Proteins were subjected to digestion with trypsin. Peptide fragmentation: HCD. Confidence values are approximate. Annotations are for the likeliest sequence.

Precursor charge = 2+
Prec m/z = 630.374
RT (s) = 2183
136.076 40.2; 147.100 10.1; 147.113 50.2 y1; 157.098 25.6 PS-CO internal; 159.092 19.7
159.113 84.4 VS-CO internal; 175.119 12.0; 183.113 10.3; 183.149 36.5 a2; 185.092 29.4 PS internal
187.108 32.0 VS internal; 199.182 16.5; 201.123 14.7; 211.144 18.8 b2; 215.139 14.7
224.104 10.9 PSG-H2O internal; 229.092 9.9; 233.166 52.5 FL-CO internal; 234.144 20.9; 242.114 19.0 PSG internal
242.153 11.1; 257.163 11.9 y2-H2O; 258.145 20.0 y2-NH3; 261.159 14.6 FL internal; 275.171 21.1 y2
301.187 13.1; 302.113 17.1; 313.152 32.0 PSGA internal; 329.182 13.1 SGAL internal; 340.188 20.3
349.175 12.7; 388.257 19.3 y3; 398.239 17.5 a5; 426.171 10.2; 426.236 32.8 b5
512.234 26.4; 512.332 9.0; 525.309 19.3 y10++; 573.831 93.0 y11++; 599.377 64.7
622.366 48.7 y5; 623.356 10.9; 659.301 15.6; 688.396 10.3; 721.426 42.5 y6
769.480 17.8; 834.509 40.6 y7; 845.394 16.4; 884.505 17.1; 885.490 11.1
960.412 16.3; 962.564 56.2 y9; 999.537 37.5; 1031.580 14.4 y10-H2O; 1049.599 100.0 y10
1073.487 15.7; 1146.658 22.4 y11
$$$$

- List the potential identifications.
  LPSGALVSFLQK, probability 99%

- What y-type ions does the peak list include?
  y1, y2, y3, y5, y6, y7, y9, y10 and y11.